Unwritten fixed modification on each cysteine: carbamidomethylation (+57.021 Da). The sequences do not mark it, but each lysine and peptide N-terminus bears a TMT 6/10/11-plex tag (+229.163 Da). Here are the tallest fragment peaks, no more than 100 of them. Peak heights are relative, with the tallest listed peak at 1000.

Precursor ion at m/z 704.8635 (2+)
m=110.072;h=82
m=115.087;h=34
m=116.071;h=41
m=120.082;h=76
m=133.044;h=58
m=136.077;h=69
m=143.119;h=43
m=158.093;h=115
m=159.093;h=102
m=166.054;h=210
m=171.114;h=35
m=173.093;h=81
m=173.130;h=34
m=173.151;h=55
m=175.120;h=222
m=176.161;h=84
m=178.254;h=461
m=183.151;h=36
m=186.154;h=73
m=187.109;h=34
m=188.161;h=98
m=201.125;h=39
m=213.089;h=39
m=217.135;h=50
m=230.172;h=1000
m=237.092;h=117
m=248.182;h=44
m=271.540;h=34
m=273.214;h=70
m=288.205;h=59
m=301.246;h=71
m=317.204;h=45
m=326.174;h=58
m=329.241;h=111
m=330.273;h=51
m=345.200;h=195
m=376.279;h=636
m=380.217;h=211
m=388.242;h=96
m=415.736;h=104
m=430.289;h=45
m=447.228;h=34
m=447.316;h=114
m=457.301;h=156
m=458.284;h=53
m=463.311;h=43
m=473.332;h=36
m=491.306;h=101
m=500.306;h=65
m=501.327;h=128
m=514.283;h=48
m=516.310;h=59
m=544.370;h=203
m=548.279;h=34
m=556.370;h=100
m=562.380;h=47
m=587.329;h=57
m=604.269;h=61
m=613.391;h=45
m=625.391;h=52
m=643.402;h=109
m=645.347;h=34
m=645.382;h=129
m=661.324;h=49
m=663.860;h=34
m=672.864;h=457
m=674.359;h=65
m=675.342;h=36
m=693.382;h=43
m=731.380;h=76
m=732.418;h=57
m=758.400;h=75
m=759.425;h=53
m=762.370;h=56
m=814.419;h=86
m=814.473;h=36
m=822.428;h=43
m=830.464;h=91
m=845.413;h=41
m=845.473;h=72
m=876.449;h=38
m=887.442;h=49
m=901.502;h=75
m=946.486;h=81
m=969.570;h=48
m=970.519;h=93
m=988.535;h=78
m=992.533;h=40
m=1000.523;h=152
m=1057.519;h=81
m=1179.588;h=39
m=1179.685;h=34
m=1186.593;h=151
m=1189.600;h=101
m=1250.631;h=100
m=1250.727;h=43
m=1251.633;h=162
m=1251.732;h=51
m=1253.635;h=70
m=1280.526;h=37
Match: DIESGM[Oxidation]WGIR
Match probability: 0.90
Mods: oxidation on M6
Molecular formula: C58[13C]4H98N15[15N]O19S
Theoretical neutral mass: 1407.7019 Da
Matched intensity: 31%
Bond coverage: 7 of 9
Source protein: 5-formyltetrahydrofolate cyclo-ligase (Dhaf_1395, B8G2D3)
Location: 101-110
Residues the ladder does not order: M6-G8
Fragment assignments: 158.093 -> y1-NH3; 159.093 -> immonium W; 175.120 -> y1; 230.172 -> tag ion; 288.205 -> y2; 317.204 -> a1; 345.200 -> b1; 430.289 -> a2; 458.284 -> b2; 514.283 -> y4-NH3; 587.329 -> b3; 672.864 -> p-CH4SO^2+; 674.359 -> b4; 731.380 -> b5; 758.400 -> y7-CH4SO; 814.419 -> b6-CH4SO; 887.442 -> y8-CH4SO; 1000.523 -> y9-CH4SO; 1057.519 -> b8-CH4SO

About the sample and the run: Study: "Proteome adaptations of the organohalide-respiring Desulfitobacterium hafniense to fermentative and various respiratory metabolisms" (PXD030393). The sample material stems from Desulfitobacterium hafniense DCB-2. The sample: strain: DCB-2; material: cells; extract: OFF-Gel peptide fraction; fraction: 01. Digested with trypsin. Spectra from Orbitrap Fusion Lumos, fragmentation method HCD.